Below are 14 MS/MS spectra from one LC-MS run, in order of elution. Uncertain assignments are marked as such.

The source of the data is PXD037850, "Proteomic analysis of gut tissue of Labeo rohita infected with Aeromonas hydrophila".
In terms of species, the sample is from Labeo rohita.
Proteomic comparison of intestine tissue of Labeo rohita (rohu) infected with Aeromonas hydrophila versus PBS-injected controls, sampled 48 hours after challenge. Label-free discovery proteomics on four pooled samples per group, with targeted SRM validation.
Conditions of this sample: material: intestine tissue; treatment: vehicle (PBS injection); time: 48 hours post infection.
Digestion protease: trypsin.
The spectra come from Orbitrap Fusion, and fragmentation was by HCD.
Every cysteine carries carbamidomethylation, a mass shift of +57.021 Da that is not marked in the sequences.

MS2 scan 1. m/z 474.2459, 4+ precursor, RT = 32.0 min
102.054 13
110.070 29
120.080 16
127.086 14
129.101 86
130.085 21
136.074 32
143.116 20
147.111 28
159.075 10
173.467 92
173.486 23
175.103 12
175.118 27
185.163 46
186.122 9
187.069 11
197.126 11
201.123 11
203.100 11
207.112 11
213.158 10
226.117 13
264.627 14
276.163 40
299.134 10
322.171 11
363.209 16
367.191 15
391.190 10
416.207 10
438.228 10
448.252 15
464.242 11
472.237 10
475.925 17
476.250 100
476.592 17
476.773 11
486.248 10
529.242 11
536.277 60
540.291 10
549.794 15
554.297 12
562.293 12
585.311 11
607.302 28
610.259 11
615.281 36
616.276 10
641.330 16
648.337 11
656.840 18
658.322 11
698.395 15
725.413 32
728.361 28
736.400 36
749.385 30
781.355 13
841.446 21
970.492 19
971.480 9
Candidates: unknown
Observed mass: 1892.954 Da

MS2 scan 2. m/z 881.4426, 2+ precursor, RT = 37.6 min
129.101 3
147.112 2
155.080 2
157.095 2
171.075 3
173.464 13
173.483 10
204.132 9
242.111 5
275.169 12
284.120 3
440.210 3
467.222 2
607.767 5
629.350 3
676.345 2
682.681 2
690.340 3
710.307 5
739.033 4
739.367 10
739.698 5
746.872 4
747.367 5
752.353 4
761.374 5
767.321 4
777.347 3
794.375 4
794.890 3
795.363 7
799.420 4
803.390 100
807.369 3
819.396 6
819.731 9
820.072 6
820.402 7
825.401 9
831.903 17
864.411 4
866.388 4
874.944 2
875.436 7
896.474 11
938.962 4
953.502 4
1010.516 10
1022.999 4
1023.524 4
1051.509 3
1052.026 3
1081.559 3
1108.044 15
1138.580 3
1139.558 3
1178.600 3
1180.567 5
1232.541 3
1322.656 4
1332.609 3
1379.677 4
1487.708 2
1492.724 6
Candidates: not identified
Observed mass: 1760.871 Da

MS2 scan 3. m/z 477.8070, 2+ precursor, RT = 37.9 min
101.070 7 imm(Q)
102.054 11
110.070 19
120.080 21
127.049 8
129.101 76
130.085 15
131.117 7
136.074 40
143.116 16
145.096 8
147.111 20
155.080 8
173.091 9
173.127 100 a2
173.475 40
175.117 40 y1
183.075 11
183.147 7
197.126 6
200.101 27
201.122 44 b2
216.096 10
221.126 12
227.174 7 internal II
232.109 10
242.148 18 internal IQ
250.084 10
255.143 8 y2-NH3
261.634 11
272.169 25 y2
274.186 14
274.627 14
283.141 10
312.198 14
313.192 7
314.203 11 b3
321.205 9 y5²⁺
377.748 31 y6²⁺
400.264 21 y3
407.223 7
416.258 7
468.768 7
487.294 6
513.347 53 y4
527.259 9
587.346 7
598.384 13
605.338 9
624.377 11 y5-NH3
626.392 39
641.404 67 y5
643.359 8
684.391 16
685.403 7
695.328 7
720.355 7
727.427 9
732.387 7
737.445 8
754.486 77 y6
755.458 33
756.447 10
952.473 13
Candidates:
#1 SIIQLKPR	probable
Share of listed intensity explained: 43%
Observed mass: 953.599 Da

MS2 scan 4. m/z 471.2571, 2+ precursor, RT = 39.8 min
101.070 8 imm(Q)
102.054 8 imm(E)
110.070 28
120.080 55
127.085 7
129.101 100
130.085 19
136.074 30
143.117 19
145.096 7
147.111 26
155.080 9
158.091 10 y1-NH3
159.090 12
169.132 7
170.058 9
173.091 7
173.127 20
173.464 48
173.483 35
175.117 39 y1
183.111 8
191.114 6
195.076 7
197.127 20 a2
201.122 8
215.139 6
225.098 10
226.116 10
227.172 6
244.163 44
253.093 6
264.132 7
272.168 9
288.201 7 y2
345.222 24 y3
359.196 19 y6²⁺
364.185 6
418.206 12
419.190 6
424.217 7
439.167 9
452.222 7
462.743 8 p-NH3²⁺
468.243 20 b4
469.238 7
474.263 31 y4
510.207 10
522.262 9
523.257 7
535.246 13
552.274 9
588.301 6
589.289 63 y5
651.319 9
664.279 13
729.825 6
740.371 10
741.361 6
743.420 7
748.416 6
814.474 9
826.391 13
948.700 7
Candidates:
#1 (pyro)-QLKDEGLR	probable
Share of listed intensity explained: 25%
Observed mass: 940.500 Da
Probable second peptide in the scan: WDHAPGPVQNYK (3+, m/z 471.23): y1 147.111, y3 424.217, b3 439.167, b4 510.207, y4 552.274, b6 664.279

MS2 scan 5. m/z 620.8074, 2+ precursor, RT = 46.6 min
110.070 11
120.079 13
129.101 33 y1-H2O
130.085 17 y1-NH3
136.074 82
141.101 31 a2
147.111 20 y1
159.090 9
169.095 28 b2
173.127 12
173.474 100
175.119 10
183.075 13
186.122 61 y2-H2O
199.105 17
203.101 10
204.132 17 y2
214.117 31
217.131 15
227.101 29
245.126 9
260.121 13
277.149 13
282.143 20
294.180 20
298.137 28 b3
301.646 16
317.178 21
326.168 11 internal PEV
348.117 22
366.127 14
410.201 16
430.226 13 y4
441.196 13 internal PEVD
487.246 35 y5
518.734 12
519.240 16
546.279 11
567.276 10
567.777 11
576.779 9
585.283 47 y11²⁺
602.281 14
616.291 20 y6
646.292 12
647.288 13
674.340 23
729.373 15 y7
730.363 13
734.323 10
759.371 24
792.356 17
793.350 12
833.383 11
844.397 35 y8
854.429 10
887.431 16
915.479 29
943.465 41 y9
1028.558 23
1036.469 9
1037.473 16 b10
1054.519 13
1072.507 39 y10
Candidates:
#1 APEVDIEGPEGK	secure
Share of listed intensity explained: 38%
Observed mass: 1239.600 Da

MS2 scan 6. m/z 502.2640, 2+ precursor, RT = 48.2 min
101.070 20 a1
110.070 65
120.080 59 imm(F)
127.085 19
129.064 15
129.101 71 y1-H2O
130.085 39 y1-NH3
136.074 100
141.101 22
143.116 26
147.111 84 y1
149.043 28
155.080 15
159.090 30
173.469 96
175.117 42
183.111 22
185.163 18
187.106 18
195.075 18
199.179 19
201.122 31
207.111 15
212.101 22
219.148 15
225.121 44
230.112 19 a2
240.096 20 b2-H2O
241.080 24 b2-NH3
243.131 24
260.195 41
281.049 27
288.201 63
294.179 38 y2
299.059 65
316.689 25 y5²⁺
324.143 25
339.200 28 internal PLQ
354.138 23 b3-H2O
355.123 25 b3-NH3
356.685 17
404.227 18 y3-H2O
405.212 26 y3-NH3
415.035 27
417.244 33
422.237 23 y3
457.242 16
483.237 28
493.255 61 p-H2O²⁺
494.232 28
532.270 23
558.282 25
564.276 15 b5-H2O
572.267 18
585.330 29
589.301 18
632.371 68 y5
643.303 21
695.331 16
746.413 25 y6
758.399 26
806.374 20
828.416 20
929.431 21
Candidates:
#1 QENPLQFK	probable
Share of listed intensity explained: 35%
Protein: Ezrin (H4Q32_011304, A0ABQ8LWB2)
Observed mass: 1002.513 Da

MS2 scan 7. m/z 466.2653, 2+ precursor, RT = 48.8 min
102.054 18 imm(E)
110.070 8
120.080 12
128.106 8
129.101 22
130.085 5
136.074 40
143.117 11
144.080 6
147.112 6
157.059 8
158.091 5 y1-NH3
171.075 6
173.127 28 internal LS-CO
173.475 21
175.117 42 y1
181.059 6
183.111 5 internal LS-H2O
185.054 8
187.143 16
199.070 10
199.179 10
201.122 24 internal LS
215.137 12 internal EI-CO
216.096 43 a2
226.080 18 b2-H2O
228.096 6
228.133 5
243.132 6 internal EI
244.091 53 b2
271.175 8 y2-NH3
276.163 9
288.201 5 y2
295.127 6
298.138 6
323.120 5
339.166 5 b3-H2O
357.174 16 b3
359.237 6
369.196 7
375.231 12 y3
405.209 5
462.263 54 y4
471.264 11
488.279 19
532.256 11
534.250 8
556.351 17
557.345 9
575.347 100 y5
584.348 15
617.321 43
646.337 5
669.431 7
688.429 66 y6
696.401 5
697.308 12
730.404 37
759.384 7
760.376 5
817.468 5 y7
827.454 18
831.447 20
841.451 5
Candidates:
#1 NEILSSIR	secure
Share of listed intensity explained: 51%
Observed mass: 930.516 Da
Probable second peptide in the scan: GGLSSAYNLYGHR (3+, m/z 465.57): b3 228.133, y3 369.196, y4 532.256, y6 759.384

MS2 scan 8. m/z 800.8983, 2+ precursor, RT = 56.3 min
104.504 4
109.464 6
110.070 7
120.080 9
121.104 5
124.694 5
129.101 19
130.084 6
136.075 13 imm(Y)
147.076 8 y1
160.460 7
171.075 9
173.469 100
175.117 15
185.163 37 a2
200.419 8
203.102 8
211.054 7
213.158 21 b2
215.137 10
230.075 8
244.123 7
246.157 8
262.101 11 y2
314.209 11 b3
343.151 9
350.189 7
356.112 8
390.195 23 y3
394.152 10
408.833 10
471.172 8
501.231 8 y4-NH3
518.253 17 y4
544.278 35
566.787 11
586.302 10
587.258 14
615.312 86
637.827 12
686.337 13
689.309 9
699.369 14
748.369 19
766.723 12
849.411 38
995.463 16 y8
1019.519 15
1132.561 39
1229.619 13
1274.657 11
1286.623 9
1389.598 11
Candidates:
#1 VLTEYYNSIQKDQ	probable
Share of listed intensity explained: 20%
Observed mass: 1599.782 Da

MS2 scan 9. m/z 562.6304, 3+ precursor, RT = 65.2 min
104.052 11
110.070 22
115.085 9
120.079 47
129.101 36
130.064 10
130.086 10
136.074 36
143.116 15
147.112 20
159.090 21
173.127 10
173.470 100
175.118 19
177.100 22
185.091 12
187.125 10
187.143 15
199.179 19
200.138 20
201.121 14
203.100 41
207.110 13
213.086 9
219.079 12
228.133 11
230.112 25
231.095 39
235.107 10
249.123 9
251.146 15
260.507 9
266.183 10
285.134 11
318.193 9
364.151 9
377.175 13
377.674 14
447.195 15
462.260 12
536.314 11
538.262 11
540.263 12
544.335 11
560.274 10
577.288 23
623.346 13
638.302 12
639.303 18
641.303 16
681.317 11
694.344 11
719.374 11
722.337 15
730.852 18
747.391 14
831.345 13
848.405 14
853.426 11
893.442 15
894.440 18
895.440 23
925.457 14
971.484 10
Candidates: unassigned
Observed mass: 1684.869 Da

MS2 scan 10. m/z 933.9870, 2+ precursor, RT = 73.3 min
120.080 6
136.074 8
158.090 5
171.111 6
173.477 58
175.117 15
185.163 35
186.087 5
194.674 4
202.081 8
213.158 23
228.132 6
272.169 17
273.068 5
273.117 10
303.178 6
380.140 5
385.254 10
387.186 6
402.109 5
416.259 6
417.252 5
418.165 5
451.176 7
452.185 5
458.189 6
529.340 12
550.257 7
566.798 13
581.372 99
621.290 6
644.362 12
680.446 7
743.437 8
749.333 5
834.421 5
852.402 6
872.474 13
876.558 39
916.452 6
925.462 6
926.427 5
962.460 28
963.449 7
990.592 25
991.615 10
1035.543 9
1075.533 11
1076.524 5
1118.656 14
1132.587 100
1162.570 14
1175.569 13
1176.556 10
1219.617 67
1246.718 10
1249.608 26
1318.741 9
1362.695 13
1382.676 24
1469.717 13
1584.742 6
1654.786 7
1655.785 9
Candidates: not identified
Observed mass: 1865.959 Da

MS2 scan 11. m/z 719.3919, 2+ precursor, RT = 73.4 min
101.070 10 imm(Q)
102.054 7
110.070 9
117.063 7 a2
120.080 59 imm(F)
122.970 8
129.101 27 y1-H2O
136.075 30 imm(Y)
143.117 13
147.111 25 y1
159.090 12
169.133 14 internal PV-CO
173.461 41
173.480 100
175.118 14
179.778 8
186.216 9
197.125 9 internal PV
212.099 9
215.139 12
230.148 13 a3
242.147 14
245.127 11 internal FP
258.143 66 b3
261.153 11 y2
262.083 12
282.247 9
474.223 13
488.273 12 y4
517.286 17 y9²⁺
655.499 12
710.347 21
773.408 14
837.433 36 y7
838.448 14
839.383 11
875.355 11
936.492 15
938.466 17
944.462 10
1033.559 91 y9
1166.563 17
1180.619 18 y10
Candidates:
#1 SGIFPVSYVQVNK	probable
Share of listed intensity explained: 51%
Observed mass: 1436.769 Da

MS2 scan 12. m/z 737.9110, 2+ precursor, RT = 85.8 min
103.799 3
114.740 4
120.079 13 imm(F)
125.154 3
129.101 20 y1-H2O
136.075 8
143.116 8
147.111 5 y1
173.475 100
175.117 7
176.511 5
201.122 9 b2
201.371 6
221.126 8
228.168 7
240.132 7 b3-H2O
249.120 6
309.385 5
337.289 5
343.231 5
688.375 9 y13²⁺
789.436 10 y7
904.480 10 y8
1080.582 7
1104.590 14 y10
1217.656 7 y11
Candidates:
#1 VTGLTVDGPDLLFK	secure
Share of listed intensity explained: 36%
Observed mass: 1473.807 Da

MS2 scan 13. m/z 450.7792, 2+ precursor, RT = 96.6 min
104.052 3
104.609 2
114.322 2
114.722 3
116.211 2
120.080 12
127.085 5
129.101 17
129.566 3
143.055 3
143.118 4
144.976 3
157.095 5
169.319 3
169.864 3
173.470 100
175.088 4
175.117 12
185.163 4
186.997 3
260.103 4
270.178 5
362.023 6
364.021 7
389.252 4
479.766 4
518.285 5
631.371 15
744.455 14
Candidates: no peptide assigned
Observed mass: 899.544 Da

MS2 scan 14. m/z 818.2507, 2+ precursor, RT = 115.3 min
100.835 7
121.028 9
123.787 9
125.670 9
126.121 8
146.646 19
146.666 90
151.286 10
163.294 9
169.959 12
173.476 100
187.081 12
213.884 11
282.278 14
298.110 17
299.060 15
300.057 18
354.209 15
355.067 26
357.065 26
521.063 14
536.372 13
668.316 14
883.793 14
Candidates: unassigned
Observed mass: 1634.487 Da